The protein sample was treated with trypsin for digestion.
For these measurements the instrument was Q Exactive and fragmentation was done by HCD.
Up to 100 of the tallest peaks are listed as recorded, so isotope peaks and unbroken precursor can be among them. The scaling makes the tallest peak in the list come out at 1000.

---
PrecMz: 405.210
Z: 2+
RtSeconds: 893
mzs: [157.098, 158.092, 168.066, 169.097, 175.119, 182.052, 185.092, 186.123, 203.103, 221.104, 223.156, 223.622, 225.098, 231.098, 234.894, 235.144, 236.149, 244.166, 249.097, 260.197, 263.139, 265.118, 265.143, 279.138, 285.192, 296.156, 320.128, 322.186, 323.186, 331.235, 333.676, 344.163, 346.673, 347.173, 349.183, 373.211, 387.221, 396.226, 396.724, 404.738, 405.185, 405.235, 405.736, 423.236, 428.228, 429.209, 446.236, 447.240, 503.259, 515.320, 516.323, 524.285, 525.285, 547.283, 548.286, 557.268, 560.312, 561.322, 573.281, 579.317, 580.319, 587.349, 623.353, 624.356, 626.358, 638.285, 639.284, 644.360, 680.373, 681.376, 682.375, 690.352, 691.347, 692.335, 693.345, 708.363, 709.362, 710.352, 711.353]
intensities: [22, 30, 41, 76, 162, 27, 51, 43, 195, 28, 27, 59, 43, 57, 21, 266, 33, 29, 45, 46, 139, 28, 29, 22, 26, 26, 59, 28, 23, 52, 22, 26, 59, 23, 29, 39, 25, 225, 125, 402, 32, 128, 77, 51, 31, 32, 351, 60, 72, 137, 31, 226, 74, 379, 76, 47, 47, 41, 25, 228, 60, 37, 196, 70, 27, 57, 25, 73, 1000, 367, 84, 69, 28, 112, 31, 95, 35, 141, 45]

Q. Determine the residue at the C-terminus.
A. The residue is arginine (R).

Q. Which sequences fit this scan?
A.
1. VYTPSSR (near certain, 99%)

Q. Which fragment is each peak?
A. 158.092 = y1-NH3 | 175.119 = y1 | 223.622 = y4++ | 235.144 = a2 | 236.149 = a2 isotope | 263.139 = b2 | 265.143 = y5-H2O++ | 346.673 = y6-H2O++ | 347.173 = y6-H2O++ isotope | 349.183 = y3 | 428.228 = y4-H2O | 429.209 = y4-NH3 | 446.236 = y4 | 447.240 = y4 isotope | 547.283 = y5 | 548.286 = y5 isotope | 692.335 = y6-H2O | 710.352 = y6 | 711.353 = y6 isotope
Probable co-eluting peptide: KGVTTFR (2+, m/z 404.74): 186.123 = b2 | 285.192 = b3 | 322.186 = y2 | 423.236 = y3 | 524.285 = y4 | 623.353 = y5 | 680.373 = y6